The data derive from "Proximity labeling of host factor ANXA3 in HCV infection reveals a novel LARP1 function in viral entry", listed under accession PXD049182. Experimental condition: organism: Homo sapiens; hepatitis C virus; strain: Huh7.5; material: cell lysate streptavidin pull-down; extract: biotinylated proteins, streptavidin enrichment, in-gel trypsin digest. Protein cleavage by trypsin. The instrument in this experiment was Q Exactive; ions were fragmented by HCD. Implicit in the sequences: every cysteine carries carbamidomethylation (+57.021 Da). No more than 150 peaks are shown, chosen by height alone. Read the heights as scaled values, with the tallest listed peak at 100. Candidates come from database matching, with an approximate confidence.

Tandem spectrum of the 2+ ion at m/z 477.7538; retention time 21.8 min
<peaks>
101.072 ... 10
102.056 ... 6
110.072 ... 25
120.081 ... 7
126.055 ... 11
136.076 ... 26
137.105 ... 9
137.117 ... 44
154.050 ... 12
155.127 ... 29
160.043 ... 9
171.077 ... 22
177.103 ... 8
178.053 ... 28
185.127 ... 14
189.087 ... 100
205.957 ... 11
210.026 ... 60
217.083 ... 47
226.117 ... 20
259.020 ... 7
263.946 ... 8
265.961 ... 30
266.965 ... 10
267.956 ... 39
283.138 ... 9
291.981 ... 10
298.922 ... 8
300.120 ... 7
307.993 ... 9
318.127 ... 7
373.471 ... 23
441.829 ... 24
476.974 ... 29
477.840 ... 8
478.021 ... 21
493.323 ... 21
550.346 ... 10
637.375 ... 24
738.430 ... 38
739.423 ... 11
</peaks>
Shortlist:
  SETSGPQIK[+8.0142], almost certain, 99%
PTMs: a heavy SILAC label on K9; Calculated monoisotopic mass: 953.4909 Da; Measured neutral mass: 953.493 Da; Residues the ladder does not order: S1-E2, P6-I8
Annotation: [(101.072, "immonium Q"), (102.056, "immonium E"), (137.117, "y1-H2O"), (155.127, "y1"), (189.087, "a2"), (217.083, "b2"), (283.138, "internal-GPQ"), (300.120, "b3-H2O"), (318.127, "b3"), (493.323, "y4"), (550.346, "y5"), (637.375, "y6"), (738.430, "y7")]